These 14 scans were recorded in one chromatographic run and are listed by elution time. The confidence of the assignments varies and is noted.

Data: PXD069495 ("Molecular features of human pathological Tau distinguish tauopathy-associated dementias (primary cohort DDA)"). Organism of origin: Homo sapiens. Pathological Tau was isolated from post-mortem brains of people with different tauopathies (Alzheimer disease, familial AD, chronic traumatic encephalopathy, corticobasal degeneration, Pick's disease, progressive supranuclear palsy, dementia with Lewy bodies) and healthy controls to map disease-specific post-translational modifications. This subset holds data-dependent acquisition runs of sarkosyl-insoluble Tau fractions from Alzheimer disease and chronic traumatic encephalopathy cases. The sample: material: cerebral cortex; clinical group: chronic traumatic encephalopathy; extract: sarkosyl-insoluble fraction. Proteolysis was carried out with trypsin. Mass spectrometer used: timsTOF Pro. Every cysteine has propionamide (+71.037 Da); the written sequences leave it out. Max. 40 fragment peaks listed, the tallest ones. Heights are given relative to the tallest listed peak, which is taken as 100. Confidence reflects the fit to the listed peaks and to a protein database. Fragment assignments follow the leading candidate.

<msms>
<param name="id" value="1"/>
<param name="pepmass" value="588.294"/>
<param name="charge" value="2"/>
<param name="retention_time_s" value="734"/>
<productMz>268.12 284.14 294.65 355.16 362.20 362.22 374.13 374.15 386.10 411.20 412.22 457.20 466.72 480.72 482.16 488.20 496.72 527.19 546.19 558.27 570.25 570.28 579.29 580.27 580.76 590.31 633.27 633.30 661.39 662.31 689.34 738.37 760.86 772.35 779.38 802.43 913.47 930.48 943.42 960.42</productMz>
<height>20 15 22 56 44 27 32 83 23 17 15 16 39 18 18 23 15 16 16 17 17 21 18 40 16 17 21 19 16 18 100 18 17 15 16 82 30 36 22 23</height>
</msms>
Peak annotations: 294.65 = y5++, 355.16 = internal-PEQ, 362.20 = y3, 374.15 = b3, 570.28 = b5-H2O, 579.29 = prec-H2O++, 689.34 = y6, 802.43 = y7, 913.47 = y8-NH3, 930.48 = y8
Best hit: CAQITPEQSK
Certainty: 99%

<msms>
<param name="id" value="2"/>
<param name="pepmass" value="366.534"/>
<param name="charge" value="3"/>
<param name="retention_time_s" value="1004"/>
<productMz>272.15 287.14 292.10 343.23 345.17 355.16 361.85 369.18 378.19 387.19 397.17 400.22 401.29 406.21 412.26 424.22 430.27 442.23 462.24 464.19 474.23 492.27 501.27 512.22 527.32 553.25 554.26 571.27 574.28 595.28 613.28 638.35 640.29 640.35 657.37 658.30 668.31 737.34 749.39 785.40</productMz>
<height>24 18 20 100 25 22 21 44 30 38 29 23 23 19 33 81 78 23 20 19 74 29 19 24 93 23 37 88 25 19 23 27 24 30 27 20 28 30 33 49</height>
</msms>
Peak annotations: 343.23 = y3, 369.18 = b7-H2O++, 378.19 = b7++, 412.26 = y4-H2O, 424.22 = b4-H2O, 430.27 = y4, 442.23 = b4, 527.32 = y5, 553.25 = b5-H2O, 571.27 = b5, 638.35 = y6-H2O, 737.34 = b7-H2O, 785.40 = y7
Best hit: PSKEEPSPVK
Certainty: 99%

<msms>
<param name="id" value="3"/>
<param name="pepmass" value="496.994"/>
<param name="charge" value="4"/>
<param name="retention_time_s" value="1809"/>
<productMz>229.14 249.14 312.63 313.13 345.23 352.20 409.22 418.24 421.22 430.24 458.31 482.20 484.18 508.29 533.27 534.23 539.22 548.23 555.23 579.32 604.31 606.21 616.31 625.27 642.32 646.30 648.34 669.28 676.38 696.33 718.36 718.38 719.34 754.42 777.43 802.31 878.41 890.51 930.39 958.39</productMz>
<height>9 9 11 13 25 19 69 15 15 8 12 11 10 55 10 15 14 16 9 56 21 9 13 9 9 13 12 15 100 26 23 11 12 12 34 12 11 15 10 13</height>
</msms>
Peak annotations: 249.14 = b2-NH3, 409.22 = y3, 508.29 = y4, 539.22 = b9-H2O++, 548.23 = b9++, 579.32 = y5, 669.28 = b5, 676.38 = y6, 777.43 = y7, 890.51 = y8, 930.39 = a8, 958.39 = b8
Best hit: KHNN[+0.9840]CMASHLTPAVYAR
Certainty: 50%
Also possible: KHN[+0.9840]NCMASHLTPAVYAR [45%]

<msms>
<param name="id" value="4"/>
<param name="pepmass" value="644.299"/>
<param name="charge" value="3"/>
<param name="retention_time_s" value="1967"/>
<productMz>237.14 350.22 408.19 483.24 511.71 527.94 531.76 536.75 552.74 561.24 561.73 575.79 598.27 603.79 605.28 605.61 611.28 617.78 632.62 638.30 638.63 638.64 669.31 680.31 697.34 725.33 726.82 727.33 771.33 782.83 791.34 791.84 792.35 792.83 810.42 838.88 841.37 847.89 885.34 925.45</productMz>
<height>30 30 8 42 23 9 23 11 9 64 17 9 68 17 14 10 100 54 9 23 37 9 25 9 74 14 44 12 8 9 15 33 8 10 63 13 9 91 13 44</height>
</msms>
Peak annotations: 237.14 = b2, 350.22 = b3, 483.24 = y4, 531.76 = y9++, 561.24 = b10++, 598.27 = y5, 603.79 = y11++, 611.28 = y16+++, 617.78 = b11++, 638.30 = prec-H2O+++, 638.63 = prec-NH3+++, 669.31 = y12++, 680.31 = y6-NH3, 697.34 = y6, 725.33 = b6, 726.82 = y13++, 782.83 = y14-NH3++, 791.34 = y14++, 810.42 = y7, 838.88 = y15-H2O++, 847.89 = y15++, 925.45 = y8
Best hit: VHLEN[+0.9840]MGSHDIVDGNHR
Certainty: 99%

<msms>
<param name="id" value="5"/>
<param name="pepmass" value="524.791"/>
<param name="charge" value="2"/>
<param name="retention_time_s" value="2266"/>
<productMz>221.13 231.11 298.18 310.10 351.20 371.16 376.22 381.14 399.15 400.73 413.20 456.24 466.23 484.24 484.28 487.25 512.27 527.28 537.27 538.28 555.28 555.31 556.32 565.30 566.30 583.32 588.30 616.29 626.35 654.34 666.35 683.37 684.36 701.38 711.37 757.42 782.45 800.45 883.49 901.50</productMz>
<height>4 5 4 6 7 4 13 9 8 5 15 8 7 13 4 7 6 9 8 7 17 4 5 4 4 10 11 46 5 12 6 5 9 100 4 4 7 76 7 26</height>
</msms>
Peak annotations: 221.13 = a2, 231.11 = b2-H2O, 351.20 = y7++, 371.16 = internal-TE[-18.0106]SA, 376.22 = y4, 400.73 = y8++, 413.20 = internal-LTE[-18.0106]S, 487.25 = y5, 588.30 = y6, 683.37 = y7-H2O, 684.36 = y7-NH3, 701.38 = y7, 782.45 = y8-H2O, 800.45 = y8, 883.49 = y9-H2O, 901.50 = y9
Best hit: FTVLTE[-18.0106]SAAK
Certainty: 50%
Also possible: FTVLT[-18.0106]ESAAK [40%]

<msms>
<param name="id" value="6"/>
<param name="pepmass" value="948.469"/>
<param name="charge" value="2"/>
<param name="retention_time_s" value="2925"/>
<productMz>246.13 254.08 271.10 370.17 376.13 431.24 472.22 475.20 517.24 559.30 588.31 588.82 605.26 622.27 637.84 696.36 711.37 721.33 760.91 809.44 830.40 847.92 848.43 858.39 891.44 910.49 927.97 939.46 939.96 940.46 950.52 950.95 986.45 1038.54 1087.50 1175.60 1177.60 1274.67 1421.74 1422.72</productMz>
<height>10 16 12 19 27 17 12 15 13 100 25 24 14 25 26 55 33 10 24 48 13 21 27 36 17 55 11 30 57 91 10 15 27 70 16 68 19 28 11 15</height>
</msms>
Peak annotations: 376.13 = b3, 431.24 = y4, 475.20 = b4, 559.30 = y5, 588.31 = y10++, 622.27 = b5, 637.84 = y11++, 696.36 = y6, 711.37 = y12++, 721.33 = b6, 760.91 = y13++, 809.44 = y7, 830.40 = a7, 847.92 = y14++, 848.43 = y14++ isotope, 858.39 = b7, 891.44 = y15++, 910.49 = y8, 939.46 = prec-H2O++, 939.96 = prec-NH3++, 940.46 = prec-NH3++ isotope, 986.45 = b8, 1038.54 = y9, 1087.50 = b9, 1175.60 = y10, 1274.67 = y11, 1421.74 = y12
Best hit: NSCVFVHQTLHQANAR
Certainty: 99%

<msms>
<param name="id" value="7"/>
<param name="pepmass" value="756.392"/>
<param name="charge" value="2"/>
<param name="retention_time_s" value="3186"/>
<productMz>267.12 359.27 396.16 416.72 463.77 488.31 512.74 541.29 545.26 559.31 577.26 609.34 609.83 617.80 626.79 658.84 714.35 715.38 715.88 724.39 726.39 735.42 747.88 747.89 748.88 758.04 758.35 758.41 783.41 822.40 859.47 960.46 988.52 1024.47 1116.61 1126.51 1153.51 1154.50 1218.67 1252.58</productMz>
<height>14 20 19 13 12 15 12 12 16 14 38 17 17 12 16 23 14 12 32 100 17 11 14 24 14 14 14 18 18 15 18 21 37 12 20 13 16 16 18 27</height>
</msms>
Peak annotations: 359.27 = y3, 396.16 = b3, 488.31 = y4, 512.74 = b8++, 577.26 = b9++, 609.34 = y10++, 609.83 = y10++ isotope, 626.79 = b10++, 724.39 = prec-CH4SO++, 747.88 = prec-NH3++, 960.46 = b8-CH4SO, 988.52 = y8, 1024.47 = b8, 1116.61 = y9, 1153.51 = b9, 1154.50 = b9 isotope, 1252.58 = b10
Best hit: M[+15.9949]FTKEELEEVIK
Certainty: 99%

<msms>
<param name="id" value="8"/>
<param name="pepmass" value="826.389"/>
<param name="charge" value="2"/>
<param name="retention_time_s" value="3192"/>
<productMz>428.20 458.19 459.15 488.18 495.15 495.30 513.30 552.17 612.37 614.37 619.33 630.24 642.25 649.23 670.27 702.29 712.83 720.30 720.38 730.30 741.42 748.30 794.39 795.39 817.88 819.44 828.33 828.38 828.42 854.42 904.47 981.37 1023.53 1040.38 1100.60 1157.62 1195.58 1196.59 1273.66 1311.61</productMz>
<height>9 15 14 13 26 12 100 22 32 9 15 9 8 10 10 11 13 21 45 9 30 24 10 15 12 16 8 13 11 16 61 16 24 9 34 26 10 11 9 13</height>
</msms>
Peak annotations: 495.15 = b4, 513.30 = y5, 552.17 = b5, 612.37 = y6, 649.23 = b6, 720.30 = a7, 741.42 = y7, 748.30 = b7, 904.47 = y8, 1100.60 = y10, 1157.62 = y11
Best hit: [+27.9949]-GMYDGPVYEVPATPK
Certainty: 85%
Also possible: other [15%]

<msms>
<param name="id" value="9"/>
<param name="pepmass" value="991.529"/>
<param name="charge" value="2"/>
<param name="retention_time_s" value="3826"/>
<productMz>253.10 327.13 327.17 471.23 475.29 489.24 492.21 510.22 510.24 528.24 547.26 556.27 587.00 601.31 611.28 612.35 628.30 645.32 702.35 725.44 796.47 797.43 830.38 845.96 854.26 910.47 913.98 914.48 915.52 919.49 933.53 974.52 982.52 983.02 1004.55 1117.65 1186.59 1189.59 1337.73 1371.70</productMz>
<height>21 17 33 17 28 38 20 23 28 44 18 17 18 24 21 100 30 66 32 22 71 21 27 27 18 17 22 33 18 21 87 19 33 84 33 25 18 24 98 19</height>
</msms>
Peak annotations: 327.17 = b4-H2O, 475.29 = y4, 528.24 = b6-H2O, 612.35 = y5, 628.30 = b7-NH3, 645.32 = b7, 702.35 = b8, 725.44 = y6, 796.47 = y7, 915.52 = y8-H2O, 933.53 = y8, 982.52 = prec-H2O++, 983.02 = prec-NH3++, 1004.55 = y9, 1117.65 = y10, 1186.59 = b12, 1337.73 = y12
Best hit: GVTSSNVGYLAHAIHQVTK
Certainty: 99%

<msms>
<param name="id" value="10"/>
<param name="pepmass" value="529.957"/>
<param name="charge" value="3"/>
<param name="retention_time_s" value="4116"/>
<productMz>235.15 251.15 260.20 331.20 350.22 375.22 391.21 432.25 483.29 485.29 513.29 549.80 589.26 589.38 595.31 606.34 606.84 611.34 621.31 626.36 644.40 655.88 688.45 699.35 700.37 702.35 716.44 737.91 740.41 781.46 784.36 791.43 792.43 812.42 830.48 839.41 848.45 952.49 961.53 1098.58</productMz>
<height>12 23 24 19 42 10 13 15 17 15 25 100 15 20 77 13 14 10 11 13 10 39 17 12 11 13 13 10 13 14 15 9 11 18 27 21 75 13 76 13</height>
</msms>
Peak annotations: 251.15 = internal-LH, 260.20 = y2, 350.22 = internal-VLH, 375.22 = y3, 391.21 = internal-HIGT[-18.0106], 432.25 = y4, 513.29 = internal-YVLH, 549.80 = y10++, 595.31 = y5, 606.34 = y11++, 606.84 = y11++ isotope, 655.88 = y12++, 740.41 = b7, 791.43 = y7, 848.45 = y8, 961.53 = y9
Best hit: GGYVLHIGT[-18.0106]IYGDLK
Certainty: 85%
Also possible: other [15%]

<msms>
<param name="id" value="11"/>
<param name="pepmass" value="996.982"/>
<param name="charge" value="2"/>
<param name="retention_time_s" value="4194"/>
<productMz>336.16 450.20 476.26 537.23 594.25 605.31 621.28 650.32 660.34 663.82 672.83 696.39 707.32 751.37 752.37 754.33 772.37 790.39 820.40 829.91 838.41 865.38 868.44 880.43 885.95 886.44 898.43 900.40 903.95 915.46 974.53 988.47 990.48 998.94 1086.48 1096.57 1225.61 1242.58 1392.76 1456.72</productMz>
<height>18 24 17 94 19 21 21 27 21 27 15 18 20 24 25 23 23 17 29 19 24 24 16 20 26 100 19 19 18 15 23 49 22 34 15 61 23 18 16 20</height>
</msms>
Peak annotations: 336.16 = y3, 450.20 = y4, 476.26 = b4, 537.23 = y5, 605.31 = b5, 650.32 = y6, 663.82 = b12-NH3++, 751.37 = y7, 752.37 = b6, 772.37 = b14++, 820.40 = b15-H2O++, 880.43 = b7, 885.95 = b16++, 898.43 = y8, 988.47 = prec-NH3++, 1242.58 = b11, 1456.72 = b13
Best hit: LQPHEFQGGTFTISNLGM[+15.9949]
Certainty: 99%

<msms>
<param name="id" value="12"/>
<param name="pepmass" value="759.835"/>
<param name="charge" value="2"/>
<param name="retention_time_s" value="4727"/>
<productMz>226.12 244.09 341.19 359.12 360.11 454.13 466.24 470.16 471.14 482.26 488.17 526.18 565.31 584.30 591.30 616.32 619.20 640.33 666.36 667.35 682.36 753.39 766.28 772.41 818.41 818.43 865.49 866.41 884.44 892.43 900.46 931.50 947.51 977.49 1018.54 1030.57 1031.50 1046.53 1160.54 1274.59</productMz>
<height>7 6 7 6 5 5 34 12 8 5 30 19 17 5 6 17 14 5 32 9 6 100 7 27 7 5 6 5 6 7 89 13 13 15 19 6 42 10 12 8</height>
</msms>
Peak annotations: 244.09 = internal-EN, 359.12 = b3, 466.24 = y4, 470.16 = b4-H2O, 471.14 = b4-NH3, 488.17 = b4, 565.31 = y5, 619.20 = b5, 666.36 = y6, 753.39 = y7, 766.28 = b6, 900.46 = y8, 1031.50 = y9, 1160.54 = y10, 1274.59 = y11
Best hit: N[+0.9840]ENEMFSTVFSGR
Certainty: 60%
Also possible: NEN[+0.9840]EMFSTVFSGR [35%]

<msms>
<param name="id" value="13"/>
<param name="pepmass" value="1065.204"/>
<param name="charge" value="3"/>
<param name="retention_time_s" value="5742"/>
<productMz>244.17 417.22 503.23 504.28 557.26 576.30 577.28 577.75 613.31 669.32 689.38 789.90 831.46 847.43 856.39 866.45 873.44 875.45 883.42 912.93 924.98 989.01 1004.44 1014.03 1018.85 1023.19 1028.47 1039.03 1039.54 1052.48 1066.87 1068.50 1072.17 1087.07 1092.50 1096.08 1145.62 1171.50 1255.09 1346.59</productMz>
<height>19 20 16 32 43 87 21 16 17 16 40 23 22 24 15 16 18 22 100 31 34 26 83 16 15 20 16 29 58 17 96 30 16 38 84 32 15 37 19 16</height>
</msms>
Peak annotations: -
Best hit: not identified

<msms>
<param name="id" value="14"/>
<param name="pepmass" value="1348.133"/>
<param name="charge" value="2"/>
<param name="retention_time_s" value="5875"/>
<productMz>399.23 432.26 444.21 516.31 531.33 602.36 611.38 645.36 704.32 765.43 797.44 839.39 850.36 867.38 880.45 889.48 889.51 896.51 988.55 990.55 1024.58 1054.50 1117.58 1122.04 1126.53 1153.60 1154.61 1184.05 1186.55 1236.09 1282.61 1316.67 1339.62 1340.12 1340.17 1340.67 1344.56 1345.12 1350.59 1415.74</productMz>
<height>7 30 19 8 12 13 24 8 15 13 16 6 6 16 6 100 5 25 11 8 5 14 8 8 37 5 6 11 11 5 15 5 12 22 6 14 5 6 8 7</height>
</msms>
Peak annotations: 444.21 = b4, 516.31 = y4, 645.36 = y5, 704.32 = b6, 850.36 = b7-NH3, 867.38 = b7, 889.48 = y7, 988.55 = y8, 1117.58 = y9, 1126.53 = y18++, 1184.05 = y19++, 1282.61 = y21-NH3++, 1339.62 = prec-NH3++, 1340.12 = prec-NH3++ isotope, 1344.56 = b11
Best hit: NTLN[+0.9840]PYYNESFSFEVPFEQIQK
Certainty: 75%
Also possible: N[+0.9840]TLNPYYNESFSFEVPFEQIQK [10%]